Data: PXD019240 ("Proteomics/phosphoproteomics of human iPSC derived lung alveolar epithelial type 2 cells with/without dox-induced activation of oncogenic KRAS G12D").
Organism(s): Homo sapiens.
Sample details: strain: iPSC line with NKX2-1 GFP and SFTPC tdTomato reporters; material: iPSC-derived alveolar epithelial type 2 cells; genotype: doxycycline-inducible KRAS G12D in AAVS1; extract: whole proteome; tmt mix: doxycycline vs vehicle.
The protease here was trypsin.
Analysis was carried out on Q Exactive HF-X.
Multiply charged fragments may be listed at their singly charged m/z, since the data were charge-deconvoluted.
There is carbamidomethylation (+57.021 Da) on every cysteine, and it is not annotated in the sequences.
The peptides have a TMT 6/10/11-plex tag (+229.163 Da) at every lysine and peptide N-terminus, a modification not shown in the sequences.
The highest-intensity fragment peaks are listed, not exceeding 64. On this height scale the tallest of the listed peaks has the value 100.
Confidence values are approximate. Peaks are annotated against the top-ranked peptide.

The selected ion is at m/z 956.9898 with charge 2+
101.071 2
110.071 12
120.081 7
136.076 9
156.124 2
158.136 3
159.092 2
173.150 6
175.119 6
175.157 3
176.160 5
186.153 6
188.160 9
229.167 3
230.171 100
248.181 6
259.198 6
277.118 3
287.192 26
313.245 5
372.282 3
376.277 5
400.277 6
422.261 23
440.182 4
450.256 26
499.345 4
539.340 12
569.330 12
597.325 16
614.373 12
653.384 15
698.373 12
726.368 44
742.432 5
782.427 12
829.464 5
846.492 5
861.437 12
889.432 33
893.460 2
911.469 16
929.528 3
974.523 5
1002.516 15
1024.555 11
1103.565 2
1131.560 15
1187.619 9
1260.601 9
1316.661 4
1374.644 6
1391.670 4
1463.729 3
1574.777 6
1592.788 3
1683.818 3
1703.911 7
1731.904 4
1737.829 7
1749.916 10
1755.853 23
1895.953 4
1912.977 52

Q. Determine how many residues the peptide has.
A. A total of 11 residues.

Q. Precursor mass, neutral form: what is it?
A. Neutral mass: 1911.965 Da; formula: (m/z − 1.00728) × 2.

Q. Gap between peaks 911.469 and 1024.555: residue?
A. The gap amounts to 113.086; the matching residue is leucine or isoleucine (L/I) at residue mass 113.084.

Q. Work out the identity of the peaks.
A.
539.340  y2
653.384  y3
782.427  y4
911.469  y5
1024.555  y6
1187.619  y7
1316.661  y8
1463.729  y9
287.192  b1
450.256  b2
597.325  b3
726.368  b4
889.432  b5
1002.516  b6
1131.560  b7
1260.601  b8
1374.644  b9
1731.904  b10
893.460  y5-18
259.198  a1
422.261  a2
569.330  a3
698.373  a4
861.437  a5
974.523  a6
1103.565  a7
1703.911  a10
1912.977  precursor
277.118  internal-FE
440.182  internal-YFE
120.081  imm(F)
136.076  imm(Y)
230.171  cleaved tag

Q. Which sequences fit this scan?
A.
  GYFEYIEENKY: 99%

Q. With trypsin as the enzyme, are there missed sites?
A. Cleavage did not occur after K10; the total is 1.

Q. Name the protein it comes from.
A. Heterogeneous nuclear ribonucleoprotein U (HNRNPU, Q00839), residues 256 to 266.

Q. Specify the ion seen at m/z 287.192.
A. At m/z 287.192 the ion is b1, which denotes the first residue (G), charge 1+.